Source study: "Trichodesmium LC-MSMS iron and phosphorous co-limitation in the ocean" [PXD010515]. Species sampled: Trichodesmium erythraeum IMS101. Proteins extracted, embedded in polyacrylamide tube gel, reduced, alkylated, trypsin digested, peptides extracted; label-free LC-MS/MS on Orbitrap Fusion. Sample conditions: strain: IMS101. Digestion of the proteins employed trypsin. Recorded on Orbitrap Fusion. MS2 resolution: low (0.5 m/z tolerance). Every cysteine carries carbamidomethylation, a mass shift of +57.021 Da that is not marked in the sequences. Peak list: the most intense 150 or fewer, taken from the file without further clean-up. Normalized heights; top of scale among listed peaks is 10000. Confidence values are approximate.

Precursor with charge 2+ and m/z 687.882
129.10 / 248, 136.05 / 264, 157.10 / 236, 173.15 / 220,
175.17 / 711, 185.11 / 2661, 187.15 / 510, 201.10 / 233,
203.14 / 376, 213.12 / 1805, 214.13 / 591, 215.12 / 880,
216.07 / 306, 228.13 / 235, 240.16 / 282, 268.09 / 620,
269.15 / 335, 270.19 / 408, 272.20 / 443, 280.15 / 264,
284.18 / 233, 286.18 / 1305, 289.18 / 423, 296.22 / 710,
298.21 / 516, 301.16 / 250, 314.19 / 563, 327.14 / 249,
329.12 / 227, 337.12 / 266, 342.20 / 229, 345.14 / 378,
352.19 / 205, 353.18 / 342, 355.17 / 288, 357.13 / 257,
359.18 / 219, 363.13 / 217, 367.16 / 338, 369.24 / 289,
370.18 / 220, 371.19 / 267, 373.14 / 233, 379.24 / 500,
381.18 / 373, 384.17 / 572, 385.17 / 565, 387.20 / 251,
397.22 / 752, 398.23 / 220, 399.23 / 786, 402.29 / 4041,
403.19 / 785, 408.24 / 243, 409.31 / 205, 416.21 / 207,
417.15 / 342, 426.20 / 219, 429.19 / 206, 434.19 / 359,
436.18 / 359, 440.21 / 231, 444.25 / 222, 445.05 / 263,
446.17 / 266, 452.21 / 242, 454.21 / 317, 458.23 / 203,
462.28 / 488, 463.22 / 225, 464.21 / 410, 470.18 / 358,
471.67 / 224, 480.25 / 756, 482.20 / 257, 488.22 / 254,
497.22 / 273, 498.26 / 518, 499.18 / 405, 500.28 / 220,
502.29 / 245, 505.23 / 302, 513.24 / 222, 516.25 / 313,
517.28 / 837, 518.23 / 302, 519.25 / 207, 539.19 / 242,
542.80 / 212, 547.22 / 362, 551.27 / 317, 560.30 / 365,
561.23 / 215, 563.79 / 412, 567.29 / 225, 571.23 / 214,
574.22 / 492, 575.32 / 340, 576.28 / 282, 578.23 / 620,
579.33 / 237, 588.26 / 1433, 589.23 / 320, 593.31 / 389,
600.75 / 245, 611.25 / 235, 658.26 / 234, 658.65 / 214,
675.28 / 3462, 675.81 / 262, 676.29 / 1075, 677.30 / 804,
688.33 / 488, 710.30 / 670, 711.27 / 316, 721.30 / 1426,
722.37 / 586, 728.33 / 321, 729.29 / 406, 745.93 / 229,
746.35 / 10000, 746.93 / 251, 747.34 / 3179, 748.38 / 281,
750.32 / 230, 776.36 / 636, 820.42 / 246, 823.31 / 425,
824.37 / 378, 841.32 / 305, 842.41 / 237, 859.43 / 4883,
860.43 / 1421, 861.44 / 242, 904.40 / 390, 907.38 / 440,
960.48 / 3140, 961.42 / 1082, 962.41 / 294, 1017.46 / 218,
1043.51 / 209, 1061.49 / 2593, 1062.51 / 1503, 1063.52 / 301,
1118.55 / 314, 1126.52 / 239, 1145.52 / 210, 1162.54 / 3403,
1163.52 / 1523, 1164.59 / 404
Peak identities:
- 175.17: y1
- 289.18: y3
- 402.29: y4
- 517.28: y5
- 588.26: y6
- 675.28: y7
- 746.35: y8
- 859.43: y9
- 960.48: y10
- 1061.49: y11
- 1162.54: y12
- 213.12: b2
- 314.19: b3
- 516.25: b5
- 157.10: y1-H2O
- 215.12: y2-NH3
- 384.17: y4-H2O
- 571.23: y6-NH3
- 658.26: y7-NH3
- 728.33: y8-H2O
- 729.29: y8-NH3
- 1043.51: y11-H2O
- 1145.52: y12-NH3
- 296.22: b3-H2O
- 397.22: b4-H2O
- 498.26: b5-H2O
- 185.11: a2
- 286.18: a3
- 387.20: a4
- 398.23: b4-H2O M+1
- 403.19: y4 M+1
- 518.23: y5 M+1
- 589.23: y6 M+1
- 860.43: y9 M+1
- 961.42: y10 M+1
- 1062.51: y11 M+1
- 1163.52: y12 M+1
ID: VLTTTIASADLGGR, very strong, 99%
Modified residues: none; Calculated monoisotopic mass: 1373.7514 Da; Peptide ends: one end was not made by the enzyme; Stretches of unproven order: V1-L2